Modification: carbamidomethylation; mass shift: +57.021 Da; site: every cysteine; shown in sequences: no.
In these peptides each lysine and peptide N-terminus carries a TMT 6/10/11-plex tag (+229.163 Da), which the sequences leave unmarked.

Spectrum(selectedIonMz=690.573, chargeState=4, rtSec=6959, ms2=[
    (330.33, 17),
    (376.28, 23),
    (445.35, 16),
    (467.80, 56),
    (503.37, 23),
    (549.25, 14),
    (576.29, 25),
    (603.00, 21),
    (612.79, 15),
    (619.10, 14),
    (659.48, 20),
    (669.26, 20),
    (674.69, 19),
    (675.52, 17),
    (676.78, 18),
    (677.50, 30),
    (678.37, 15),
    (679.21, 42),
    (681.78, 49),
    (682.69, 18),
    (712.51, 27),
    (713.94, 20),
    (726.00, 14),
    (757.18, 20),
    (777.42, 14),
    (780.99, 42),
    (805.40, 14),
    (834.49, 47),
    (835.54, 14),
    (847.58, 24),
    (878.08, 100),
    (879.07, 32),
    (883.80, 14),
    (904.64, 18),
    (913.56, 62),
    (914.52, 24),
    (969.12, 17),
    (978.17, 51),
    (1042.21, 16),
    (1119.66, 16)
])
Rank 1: SQMTQEASDEAEDMKEAMNR, probability 0.99
PTMs: only the fixed ones
Chemical formula: C104[13C]8H185N29[15N]2O43S3
Calculated monoisotopic mass: 2758.2614 Da
Bonds covered: 9 of 19
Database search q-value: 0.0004
Species: Homo sapiens
Ion assignments: 676.78 y_9++, 712.51 y_10++, 834.49 y_12++, 878.08 y_13++, 913.56 y_14++, 978.17 y_15++, 1042.21 y_16++, 445.35 b_2+, 576.29 b_3+, 677.50 b_4+, 805.40 b_5+, 467.80 b_6++, 669.26 b_10++, 904.64 y_14-H2O++, 969.12 y_15-H2O++, 678.37 b_4+ iso1

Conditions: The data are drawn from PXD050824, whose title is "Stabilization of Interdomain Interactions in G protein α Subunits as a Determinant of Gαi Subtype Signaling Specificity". This sample is of Homo sapiens origin. Enzyme: trypsin. Mass spectrometer Orbitrap Fusion, fragmentation CID. Fragments were measured at unit resolution, so match them within 0.5 m/z.